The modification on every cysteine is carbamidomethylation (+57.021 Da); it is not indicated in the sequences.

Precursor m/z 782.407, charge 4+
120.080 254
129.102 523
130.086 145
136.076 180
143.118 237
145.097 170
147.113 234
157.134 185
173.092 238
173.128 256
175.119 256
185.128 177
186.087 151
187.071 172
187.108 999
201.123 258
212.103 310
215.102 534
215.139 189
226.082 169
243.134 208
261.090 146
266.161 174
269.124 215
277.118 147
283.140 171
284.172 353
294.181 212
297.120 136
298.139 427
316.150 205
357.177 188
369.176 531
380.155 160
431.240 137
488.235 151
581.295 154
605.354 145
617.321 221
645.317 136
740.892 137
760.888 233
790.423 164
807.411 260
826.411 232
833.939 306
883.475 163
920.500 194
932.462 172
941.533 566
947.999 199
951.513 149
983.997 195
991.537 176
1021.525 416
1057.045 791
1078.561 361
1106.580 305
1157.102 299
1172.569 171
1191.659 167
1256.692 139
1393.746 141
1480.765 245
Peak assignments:
  147.113 y1
  284.172 y2
  431.240 y3
  617.321 y4
  941.533 y7
  1256.692 y10
  1393.746 y11
  1480.765 y12
  740.892 y12²⁺
  790.423 y13²⁺
  833.939 y14²⁺
  883.475 y15²⁺
  947.999 y16²⁺
  1021.525 y17²⁺
  1057.045 y18²⁺
  1106.580 y19²⁺
  1157.102 y20²⁺
  215.102 b2
  316.150 b3
  129.102 y1-H2O
  130.086 y1-NH3
  266.161 y2-H2O
  298.139 b3-H2O
  369.176 b4-H2O
  187.108 a2
  145.097 internal-TA-CO
  157.134 internal-AL-CO
  173.092 internal-TA
  173.128 internal-VT-CO
  185.128 internal-AL
  186.087 internal-NA
  201.123 internal-VT
  215.139 internal-LE-CO
  243.134 internal-LE
  277.118 internal-FE
  357.177 internal-LEN
  120.080 immonium F
Likeliest peptide: DVTALENATVAFEVSVSHDTVPVKWFHK
Confidence: secure, 99%
Backbone bonds with an ion: 18 of 27
Source protein: Titin (TTN, Q8WZ42)
Protein positions: 2803-2830
Protein's organism: Homo sapiens
Measured neutral mass: 3125.599 Da
Order not fixed by the main ion series: D1-V2, A4-A8, D19-V21, P22-K24

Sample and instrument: Organism of origin: Homo sapiens. The sample: clinical group: histologically normal; time: fetal; material: heart; extract: basic reversed-phase peptide fractionation; method: basic reversed-phase fractionation, LTQ Orbitrap Elite; fraction: 21. Protease for the digest: trypsin. The method of fragmentation was HCD.